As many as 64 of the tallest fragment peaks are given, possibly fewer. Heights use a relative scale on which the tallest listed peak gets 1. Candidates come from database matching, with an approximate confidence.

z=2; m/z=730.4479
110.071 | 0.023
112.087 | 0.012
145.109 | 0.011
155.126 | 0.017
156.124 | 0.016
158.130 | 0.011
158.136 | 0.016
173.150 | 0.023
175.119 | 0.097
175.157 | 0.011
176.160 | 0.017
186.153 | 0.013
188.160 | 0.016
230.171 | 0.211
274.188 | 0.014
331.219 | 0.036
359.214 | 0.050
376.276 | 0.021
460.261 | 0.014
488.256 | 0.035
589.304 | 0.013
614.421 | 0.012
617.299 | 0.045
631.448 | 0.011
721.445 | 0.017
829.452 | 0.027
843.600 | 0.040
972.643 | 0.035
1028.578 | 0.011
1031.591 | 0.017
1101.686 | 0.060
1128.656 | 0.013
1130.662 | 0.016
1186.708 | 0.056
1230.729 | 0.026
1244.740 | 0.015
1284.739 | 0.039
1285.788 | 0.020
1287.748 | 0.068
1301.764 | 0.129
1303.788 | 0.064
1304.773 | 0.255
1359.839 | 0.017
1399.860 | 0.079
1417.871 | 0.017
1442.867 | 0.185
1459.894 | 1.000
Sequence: [TMT6plex]-EEELVK[TMT6plex]VR - near certain, 99%
Mods: a TMT 6/10/11-plex tag on the N-terminus and a TMT 6/10/11-plex tag on K6
Calculated monoisotopic mass: 1458.8812 Da
Precursor mass error: +0.1 ppm
Intensity explained: 61%
Cleavages seen: 6 of 7
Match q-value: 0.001
Protein match: Myosin-9 (MYH9, P35579)
Species: Homo sapiens
Measured neutral mass: 1458.881 Da
Peak assignments: 112.087 (imm(R-NH3)) | 175.119 (y1) | 230.171 (whole tag) | 274.188 (y2) | 331.219 (a1) | 359.214 (b1) | 460.261 (a2) | 488.256 (b2) | 589.304 (a3) | 614.421 (y3-NH3) | 617.299 (b3) | 631.448 (y3) | 721.445 (p-H2O^2) | 829.452 (b5) | 843.600 (y5) | 972.643 (y6) | 1101.686 (y7) | 1186.708 (b6) | 1285.788 (b7) | 1459.894 (p)

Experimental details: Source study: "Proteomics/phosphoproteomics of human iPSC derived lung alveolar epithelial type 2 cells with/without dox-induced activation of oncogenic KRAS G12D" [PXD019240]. Taxon: Homo sapiens. Sample conditions: strain: iPSC line with NKX2-1 GFP and SFTPC tdTomato reporters; material: iPSC-derived alveolar epithelial type 2 cells; genotype: doxycycline-inducible KRAS G12D in AAVS1; extract: whole proteome; tmt mix: doxycycline vs vehicle. Proteins were subjected to digestion with trypsin. These spectra were measured on Q Exactive HF-X. Peaks come from MaxQuant's processed lists, in which most multiply charged fragments are given as 1+.